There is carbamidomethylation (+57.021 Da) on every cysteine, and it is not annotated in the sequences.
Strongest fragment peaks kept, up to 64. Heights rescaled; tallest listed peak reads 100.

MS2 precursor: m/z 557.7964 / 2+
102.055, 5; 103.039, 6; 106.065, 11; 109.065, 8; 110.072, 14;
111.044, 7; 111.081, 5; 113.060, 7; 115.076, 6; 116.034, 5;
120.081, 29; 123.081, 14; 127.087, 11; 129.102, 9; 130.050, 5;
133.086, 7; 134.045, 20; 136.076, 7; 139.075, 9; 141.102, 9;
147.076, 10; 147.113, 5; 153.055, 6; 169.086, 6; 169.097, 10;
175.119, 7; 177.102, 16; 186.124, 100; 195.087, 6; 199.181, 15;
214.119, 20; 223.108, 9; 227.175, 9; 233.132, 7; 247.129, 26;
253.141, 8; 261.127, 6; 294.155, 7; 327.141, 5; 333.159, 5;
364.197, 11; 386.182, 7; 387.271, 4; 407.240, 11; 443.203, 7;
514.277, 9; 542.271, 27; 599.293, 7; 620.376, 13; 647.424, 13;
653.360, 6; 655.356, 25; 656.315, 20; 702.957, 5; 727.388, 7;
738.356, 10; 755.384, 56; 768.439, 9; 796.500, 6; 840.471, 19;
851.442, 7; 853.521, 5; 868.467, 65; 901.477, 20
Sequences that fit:
1. NVTFHGVLLD, very high
Chemical formula: C51H79N13O15 | Intensity explained: 58% | Source protein: Fatty acid synthase (FASN, P49327) | Position in protein: 1788-1797 | Specificity: one end was not made by the enzyme | Order not shown by the fragments: N1-V2, T3-F4
Fragment annotation:
  134.05 y1
  247.13 y2
  653.36 y6
  901.48 y8
  214.12 b2
  599.29 b5
  656.32 b6
  755.38 b7
  868.47 b8
  116.03 y1-18
  738.36 b7-17
  851.44 b8-17
  186.12 a2
  727.39 a7
  840.47 a8
  195.09 int. HG
  199.18 int. LL-28
  227.18 int. LL
  294.16 int. HGV
  386.18 int. TFH
  407.24 int. HGVL
  443.20 int. TFHG
  110.07 H immonium
  120.08 F immonium

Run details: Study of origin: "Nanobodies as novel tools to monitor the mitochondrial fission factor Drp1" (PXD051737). Material from Homo sapiens was analysed. Conditions of this sample: strain: U2OS; material: cell lysate pull-down (bound fraction); extract: nanotrap immunoprecipitation. Protease: trypsin. Spectra from Q Exactive HF. These are deconvoluted peaks, so an ion of higher charge, the precursor included, can appear at its 1+ m/z.